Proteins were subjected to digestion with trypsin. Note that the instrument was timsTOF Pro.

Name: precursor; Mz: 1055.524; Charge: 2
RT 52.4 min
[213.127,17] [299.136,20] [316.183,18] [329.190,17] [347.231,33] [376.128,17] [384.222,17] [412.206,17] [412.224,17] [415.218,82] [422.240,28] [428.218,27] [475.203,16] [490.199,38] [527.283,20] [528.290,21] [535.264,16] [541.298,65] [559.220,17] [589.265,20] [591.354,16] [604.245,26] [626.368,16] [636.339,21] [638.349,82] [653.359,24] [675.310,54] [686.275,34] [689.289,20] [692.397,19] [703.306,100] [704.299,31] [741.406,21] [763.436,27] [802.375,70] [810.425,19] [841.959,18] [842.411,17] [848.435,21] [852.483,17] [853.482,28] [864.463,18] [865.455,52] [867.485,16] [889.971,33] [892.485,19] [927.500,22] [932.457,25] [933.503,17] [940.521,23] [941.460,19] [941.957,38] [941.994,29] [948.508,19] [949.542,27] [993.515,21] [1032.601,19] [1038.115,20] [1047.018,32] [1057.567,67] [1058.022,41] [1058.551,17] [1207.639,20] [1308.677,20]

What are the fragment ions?
- 347.231: y3
- 376.128: internal-NM[Oxidation]N
- 415.218: internal-VVTD
- 490.199: b4
- 591.354: y5
- 604.245: b5
- 675.310: a6
- 686.275: b6-NH3
- 692.397: y6
- 703.306: b6
- 763.436: y7
- 802.375: b7
- 892.485: y8
- 932.457: y17-H2O²⁺
- 941.460: y17²⁺
- 941.957: y17²⁺+i
- 993.515: y9
- 1047.018: prec-NH3²⁺
- 1207.639: y11
- 1308.677: y12

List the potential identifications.
IDNM[Oxidation]NVVTDVTEATLMTVK [99%]